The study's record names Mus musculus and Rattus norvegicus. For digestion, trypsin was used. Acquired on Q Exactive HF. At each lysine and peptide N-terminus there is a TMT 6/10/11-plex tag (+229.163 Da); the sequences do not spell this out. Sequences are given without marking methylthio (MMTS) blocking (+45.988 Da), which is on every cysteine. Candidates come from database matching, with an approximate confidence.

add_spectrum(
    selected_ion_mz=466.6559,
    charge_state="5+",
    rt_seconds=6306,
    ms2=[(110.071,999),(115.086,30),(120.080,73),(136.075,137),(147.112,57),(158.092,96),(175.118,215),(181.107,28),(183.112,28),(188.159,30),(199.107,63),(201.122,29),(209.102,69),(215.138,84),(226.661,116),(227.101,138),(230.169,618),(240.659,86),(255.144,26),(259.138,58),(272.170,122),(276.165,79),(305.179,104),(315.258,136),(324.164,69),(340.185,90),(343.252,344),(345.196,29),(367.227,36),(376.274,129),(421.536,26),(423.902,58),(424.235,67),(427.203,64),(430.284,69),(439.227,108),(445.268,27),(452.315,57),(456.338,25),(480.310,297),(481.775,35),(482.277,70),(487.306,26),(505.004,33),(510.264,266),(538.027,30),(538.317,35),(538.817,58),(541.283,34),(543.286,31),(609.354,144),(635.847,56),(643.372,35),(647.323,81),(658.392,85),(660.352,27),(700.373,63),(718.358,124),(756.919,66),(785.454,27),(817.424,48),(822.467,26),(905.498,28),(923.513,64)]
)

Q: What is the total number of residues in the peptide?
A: Length: 19 residues.

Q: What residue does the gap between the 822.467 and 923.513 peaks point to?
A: A residue mass of 101.048, that of threonine (T), matches the observed gap of 101.046.

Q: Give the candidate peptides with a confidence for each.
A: LHEVGGTHPELLVAHAYTR - 0.99

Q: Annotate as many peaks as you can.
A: 110.07 is immonium H, 136.08 is immonium Y, 158.09 is y1-NH3, 175.12 is y1, 181.11 is int(AH-CO), 199.11 is int(PE-CO), 209.10 is int(AH), 227.10 is int(PE), 230.17 is intact tag, 240.66 is b2(2+), 259.14 is y2-NH3, 276.17 is y2, 305.18 is b3(2+), 315.26 is a1, 324.16 is y5(2+), 340.19 is int(PEL), 343.25 is b1, 423.90 is y11(3+), 424.24 is y11(3+) M+1, 439.23 is y3, 452.32 is a2, 480.31 is b2, 510.26 is y4, 541.28 is y15(3+), 609.35 is b3, 647.32 is y5, 700.37 is b11(2+), 718.36 is y6, 756.92 is b12(2+), 817.42 is y7, 822.47 is b6, 905.50 is b7-H2O, 923.51 is b7

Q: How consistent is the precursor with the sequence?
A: Calculation gives m/z 466.6581, hence an error of -4.7 ppm.